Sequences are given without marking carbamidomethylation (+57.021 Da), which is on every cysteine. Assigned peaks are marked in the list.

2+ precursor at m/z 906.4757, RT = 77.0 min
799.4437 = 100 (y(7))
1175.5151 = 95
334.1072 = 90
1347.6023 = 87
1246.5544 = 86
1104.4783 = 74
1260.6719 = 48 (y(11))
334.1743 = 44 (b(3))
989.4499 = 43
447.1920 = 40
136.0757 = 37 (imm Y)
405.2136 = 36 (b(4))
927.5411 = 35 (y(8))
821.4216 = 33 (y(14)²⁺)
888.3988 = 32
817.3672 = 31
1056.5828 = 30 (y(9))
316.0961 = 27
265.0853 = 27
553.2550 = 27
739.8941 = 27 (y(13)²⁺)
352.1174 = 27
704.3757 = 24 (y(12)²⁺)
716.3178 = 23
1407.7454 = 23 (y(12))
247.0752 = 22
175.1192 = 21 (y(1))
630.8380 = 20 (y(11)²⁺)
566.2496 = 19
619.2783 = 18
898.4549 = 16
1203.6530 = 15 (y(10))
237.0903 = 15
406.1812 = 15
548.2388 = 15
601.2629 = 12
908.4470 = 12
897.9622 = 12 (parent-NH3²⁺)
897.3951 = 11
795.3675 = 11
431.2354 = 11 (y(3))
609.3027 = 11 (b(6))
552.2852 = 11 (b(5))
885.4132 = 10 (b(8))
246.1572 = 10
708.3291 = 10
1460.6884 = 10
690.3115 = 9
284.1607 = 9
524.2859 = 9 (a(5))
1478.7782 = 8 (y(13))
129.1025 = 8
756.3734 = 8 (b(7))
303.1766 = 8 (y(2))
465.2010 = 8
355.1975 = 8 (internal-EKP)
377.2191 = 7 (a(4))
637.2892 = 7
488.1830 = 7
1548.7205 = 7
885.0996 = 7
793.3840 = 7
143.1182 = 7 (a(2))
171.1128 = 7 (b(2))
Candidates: {"GIYAFGFEKPSAIQQR": "99%"}
Mods: none
Chemical formula: C84H126N22O23
Calculated mass: 1810.9366 Da
Mass error: +0.1 ppm
Matched intensity: 38%
Bonds covered: 11 of 15
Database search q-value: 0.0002
Protein match: Eukaryotic initiation factor 4A (WBGene00089797, A0A454XQC8)

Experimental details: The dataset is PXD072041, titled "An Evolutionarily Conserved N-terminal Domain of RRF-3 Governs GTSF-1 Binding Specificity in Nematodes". The study covers Caenorhabditis briggsae and Pristionchus pacificus. The sample: material: whole animals (gravid adults); genotype: wild type; treatment: IgG control (rabbit IgG); time: adult; extract: immunoprecipitation. Protein digestion was performed with trypsin. These are HCD spectra acquired on Q Exactive Plus.